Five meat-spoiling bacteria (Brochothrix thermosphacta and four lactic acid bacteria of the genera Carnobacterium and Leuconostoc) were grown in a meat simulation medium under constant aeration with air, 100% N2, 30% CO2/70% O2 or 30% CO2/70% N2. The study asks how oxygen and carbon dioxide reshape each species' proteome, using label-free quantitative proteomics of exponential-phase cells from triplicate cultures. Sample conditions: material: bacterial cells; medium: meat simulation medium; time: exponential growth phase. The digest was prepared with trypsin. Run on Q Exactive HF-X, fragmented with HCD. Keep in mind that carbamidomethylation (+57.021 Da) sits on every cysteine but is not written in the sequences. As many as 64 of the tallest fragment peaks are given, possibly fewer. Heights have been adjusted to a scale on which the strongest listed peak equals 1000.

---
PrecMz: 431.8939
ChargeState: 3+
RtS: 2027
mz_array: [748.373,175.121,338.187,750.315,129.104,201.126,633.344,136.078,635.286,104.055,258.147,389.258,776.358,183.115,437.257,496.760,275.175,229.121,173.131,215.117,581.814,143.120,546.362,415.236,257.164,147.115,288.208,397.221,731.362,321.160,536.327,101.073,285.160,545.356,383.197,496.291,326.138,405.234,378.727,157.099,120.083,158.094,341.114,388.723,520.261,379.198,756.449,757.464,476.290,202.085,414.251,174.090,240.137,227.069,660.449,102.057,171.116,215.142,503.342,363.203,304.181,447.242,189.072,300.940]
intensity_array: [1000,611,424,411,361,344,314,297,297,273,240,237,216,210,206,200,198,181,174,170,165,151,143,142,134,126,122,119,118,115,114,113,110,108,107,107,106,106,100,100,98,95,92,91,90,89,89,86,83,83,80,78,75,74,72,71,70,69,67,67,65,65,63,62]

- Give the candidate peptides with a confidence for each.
  MGLSEN(+0.98)GKLTSR
Conf.: highly likely
Other contenders: -

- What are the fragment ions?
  {"E immonium": 102.057, "M immonium": 104.055, "y1-NH3": 158.094, "y1": 175.121, "b2": 189.072, "y3": 363.203, "y7²⁺": 388.723, "y4": 476.290, "y9²⁺": 496.760, "y11²⁺": 581.814}

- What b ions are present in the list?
  b2.

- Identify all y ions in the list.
  y1, y3, y4, y7, y9 and y11.

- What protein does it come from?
  Ethanolamine ammonia-lyase large subunit (eutB, A0A1D2LK93, Brochothrix thermosphacta), residues 434 to 445.